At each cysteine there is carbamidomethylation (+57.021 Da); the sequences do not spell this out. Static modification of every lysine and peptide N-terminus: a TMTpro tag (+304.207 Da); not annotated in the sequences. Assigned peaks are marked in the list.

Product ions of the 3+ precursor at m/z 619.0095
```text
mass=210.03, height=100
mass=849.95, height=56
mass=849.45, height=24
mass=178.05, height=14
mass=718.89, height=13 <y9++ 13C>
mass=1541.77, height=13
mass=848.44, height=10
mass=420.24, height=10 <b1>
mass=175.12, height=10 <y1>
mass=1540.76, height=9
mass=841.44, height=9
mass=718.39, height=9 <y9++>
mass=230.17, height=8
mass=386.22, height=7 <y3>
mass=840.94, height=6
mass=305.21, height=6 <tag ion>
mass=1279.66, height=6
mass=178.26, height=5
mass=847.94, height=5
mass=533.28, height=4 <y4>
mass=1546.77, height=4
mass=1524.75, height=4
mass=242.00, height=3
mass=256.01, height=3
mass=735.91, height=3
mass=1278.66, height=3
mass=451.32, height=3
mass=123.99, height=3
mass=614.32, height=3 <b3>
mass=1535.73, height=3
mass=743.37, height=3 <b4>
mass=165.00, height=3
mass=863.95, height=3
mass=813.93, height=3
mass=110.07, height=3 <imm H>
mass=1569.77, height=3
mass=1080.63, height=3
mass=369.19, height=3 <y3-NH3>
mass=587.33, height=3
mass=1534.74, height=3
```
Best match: DGHEFKFPNR
Probability correct: 90%
Alternatives: n/a
Modifications: only the fixed ones
Chemical formula: C72[13C]14H129N19[15N]4O22
Calculated monoisotopic mass: 1854.0034 Da
Bonds covered: 6 of 9
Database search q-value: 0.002
Protein: Galectin-1 (Lgals1, P16045)
Residues: 103-112
Precursor neutral mass: 1854.007 Da
Residues the ladder does not order: G2-H3, F5-K6, P8-N9

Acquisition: Taxonomy: Mus musculus. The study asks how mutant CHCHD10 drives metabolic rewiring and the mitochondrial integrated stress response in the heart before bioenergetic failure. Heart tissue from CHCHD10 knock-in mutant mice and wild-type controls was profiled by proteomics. Sample conditions: material: heart. Proteins were proteolysed with trypsin. Which instrument and fragmentation? Orbitrap Fusion Lumos and HCD.